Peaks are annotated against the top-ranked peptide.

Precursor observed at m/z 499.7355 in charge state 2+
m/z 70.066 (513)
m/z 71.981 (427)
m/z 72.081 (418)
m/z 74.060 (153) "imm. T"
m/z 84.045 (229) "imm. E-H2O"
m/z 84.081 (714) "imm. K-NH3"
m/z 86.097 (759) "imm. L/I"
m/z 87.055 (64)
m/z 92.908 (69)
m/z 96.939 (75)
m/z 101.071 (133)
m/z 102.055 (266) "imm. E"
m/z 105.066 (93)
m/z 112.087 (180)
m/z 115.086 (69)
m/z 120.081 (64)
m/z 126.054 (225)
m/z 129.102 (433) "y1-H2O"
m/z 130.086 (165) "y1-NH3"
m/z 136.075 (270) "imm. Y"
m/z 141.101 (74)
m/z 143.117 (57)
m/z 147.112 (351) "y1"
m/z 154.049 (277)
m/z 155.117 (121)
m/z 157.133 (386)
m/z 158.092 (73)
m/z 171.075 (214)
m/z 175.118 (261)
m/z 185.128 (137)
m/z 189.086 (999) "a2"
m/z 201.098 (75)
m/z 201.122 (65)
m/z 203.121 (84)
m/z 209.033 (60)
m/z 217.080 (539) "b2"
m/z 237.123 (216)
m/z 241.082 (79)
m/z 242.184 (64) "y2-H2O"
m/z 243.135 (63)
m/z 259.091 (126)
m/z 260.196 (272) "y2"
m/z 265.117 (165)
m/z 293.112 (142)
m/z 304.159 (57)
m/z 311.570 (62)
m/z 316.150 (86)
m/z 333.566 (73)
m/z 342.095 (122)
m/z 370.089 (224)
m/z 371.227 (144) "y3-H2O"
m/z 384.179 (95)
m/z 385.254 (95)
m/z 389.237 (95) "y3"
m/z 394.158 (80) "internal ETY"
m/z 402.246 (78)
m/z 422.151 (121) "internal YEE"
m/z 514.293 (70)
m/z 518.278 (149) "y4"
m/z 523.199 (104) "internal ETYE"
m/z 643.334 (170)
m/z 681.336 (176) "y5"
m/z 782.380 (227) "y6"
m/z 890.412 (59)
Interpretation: SETYEELK
Confidence: firm, 99%
Formula: C43H67N9O18
Mass error: -4.0 ppm
Explained intensity: 50%
Cleavages seen: 6 of 7
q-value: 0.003
Species: Nitrospira moscoviensis
Observed mass: 997.456 Da
Termini: one end was not made by the enzyme
Order not fixed by the main ion series: S1-E2

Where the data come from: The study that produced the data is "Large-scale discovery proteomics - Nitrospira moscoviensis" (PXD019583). The specimen is from Nitrospira moscoviensis. Conditions of this sample: run type: fraction series; strain: M-1; genome: NZ_CP011801.1; material: cells; medium: NOB mineral salts medium with nitrite; setting: membrane bioreactor, steady state; extract: soluble protein fraction, high pH reversed-phase fractionated; fraction: high pH fraction 1. The digestion used trypsin. The data come from Q Exactive.